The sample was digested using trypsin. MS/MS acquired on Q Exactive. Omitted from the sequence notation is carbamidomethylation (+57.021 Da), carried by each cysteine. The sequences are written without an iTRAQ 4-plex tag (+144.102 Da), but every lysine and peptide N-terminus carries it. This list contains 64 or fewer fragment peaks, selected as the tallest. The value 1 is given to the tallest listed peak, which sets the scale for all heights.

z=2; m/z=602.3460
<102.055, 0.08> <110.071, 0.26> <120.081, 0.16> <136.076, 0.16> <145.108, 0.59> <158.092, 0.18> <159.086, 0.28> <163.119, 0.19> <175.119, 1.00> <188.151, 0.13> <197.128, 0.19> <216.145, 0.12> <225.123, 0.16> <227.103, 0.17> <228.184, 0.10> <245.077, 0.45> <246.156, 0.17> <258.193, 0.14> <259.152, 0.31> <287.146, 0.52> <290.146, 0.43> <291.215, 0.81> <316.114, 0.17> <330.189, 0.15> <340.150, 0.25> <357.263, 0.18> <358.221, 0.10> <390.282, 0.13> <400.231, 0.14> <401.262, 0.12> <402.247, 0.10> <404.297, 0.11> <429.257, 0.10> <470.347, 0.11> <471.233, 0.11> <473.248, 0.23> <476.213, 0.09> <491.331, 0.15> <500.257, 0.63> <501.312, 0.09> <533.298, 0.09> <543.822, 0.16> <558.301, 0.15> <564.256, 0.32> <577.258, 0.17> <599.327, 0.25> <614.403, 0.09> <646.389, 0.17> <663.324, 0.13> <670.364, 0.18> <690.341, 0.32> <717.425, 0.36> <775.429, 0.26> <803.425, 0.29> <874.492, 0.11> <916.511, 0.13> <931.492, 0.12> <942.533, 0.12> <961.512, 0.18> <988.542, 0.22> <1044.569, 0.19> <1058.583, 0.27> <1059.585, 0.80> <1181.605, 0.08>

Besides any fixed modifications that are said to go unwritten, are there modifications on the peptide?
Negative.

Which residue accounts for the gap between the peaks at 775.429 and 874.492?
The gap is 99.063, which matches valine (V), residue mass 99.068.

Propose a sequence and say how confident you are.
ANVELSSLAR
Confidence: 99%
Alternatives: none

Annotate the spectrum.
175.119 = y1, 246.156 = y2, 533.298 = y5, 646.389 = y6, 775.429 = y7, 874.492 = y8, 988.542 = y9, 216.145 = b1, 330.189 = b2, 429.257 = b3, 558.301 = b4, 158.092 = y1-NH3, 188.151 = a1, 401.262 = a3, 102.055 = imm. E, 145.108 = intact tag

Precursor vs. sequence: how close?
m/z (calc) = 602.3443; error = +2.8 ppm.

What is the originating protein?
Acidic leucine-rich nuclear phosphoprotein 32 family member E (Anp32e, P97822), residues 50 to 59.